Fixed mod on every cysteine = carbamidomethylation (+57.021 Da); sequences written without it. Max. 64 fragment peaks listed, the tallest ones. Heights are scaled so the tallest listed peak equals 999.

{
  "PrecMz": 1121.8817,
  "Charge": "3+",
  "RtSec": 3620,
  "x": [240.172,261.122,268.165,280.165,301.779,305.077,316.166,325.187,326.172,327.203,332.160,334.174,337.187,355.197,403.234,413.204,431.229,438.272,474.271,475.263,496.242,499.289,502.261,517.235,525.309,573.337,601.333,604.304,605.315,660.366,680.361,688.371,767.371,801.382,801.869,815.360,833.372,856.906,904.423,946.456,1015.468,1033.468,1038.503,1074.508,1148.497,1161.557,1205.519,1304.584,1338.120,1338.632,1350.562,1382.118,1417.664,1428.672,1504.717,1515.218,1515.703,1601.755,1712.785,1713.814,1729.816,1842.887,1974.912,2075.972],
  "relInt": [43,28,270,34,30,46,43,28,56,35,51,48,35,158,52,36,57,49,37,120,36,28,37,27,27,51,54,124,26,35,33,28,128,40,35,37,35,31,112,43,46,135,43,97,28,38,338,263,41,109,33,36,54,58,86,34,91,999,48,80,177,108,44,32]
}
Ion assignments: 475.263 (y4), 604.304 (y5 +E), 767.371 (y6 +Y), 904.423 (y7 +H), 1033.468 (y8 +E), 517.235 (y8^2), 1148.497 (y9 +D), 1205.519 (y10 +G), 1304.584 (y11 +V), 1417.664 (y12 +I), 1504.717 (y13 +S), 1601.755 (y14 +P), 801.382 (y14^2), 1729.816 (y15 +Q), 1842.887 (y16 +L), 1338.120 (y24^2), 1515.218 (y28^2), 334.174 (b3 +GIY), 431.229 (b4 +P), 502.261 (b5 +A), 601.333 (b6 +V), 688.371 (b7 +S), 1015.468 (y8-18), 1712.785 (y15-17), 856.906 (y15-17^2), 316.166 (b3-18), 403.234 (a4), 474.271 (a5), 573.337 (a6), 660.366 (a7), 261.122 (internal-YP), 268.165 (internal-PAV), 326.172 (internal-PLD), 332.160 (internal-YPA), 355.197 (internal-PAVS), 413.204 (internal-SPLD), 1338.632 (y24^2+i)
Interpretation: GIYPAVSPLDSTSTMLQPSIVGDEHYETAQR as its M+1 isotope
Certainty: 95%
Modifications: none | Elemental formula: C146H228N38O51S | Calculated mass: 3361.6136 Da | Precursor neutral mass: 3362.623 Da (M+1 peak)

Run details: Digestion: trypsin. MS/MS on Q Exactive HF, fragmentation by HCD.